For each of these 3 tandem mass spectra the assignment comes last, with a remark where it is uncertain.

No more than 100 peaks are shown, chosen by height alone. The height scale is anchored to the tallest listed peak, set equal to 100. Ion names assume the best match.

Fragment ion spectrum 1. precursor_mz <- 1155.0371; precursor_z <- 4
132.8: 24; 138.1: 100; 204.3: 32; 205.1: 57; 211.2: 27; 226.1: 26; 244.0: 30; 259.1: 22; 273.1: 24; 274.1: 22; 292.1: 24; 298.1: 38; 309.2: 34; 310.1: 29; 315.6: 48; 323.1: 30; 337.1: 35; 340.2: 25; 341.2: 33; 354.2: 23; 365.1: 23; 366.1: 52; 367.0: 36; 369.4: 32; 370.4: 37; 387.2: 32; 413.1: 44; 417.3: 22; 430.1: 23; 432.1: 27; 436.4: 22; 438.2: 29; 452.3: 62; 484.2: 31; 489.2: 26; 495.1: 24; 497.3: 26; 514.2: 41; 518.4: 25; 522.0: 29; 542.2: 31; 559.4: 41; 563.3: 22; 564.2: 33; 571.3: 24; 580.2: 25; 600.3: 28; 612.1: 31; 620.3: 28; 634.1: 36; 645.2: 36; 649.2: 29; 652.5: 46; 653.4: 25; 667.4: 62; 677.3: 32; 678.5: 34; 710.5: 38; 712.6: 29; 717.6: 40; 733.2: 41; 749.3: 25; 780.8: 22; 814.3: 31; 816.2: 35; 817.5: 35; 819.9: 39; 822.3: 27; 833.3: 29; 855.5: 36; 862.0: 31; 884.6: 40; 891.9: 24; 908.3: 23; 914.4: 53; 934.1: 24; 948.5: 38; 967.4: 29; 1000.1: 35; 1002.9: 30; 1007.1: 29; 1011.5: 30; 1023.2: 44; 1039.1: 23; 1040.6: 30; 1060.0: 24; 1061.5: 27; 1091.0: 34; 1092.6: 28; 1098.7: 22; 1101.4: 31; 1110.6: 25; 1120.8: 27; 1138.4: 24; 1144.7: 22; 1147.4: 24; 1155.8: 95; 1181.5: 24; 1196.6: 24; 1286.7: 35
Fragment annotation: none
Top candidate: unknown

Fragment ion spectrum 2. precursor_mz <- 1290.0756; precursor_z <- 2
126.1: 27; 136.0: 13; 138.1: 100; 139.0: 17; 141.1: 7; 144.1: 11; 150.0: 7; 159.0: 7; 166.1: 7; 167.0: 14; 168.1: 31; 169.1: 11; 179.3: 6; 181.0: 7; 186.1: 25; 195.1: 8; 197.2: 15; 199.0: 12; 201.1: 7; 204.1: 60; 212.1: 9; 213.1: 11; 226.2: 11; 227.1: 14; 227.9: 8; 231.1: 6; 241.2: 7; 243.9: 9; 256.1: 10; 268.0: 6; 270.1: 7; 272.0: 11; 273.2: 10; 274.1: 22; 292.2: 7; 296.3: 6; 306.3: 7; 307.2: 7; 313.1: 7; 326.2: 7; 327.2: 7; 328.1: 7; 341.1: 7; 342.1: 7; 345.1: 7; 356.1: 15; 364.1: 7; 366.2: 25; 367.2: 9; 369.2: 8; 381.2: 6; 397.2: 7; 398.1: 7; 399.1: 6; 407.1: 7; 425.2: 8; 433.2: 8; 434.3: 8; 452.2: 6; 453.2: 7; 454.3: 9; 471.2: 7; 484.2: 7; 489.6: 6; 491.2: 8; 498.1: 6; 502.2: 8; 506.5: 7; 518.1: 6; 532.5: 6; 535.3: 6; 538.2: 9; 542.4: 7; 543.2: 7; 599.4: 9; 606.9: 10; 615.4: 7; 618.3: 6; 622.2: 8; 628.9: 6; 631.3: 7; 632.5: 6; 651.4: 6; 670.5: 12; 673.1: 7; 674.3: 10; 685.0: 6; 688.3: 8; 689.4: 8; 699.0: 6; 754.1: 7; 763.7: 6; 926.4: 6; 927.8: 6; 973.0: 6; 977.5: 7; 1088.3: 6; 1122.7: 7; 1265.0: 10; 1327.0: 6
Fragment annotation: none
Top candidate: no confident match

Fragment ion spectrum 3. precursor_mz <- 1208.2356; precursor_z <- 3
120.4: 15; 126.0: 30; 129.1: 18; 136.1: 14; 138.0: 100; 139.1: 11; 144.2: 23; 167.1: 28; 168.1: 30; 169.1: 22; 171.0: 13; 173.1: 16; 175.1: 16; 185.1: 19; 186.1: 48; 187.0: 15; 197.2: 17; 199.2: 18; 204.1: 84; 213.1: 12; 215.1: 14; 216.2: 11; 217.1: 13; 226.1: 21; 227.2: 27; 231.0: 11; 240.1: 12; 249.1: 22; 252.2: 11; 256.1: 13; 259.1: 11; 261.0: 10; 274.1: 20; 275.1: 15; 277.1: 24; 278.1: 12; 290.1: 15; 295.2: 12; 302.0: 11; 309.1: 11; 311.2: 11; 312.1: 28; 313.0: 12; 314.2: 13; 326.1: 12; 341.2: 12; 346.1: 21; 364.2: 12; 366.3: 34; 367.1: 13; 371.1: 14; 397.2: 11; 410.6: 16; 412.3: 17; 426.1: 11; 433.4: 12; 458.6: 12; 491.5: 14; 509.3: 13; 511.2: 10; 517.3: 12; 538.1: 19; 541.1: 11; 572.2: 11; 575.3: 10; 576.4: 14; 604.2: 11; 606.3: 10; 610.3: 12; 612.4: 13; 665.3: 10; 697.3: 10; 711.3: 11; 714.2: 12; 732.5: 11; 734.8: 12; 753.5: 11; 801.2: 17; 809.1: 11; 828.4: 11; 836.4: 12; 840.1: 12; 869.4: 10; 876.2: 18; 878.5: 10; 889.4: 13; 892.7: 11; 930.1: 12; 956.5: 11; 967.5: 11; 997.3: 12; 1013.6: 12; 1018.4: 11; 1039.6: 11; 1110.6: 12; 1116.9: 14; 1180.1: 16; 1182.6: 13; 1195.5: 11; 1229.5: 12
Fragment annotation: none
Top candidate: no peptide assigned

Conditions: This sample is of Mus musculus origin. Which instrument? Orbitrap Fusion Lumos. Expect fragment mass errors of up to 0.5 m/z.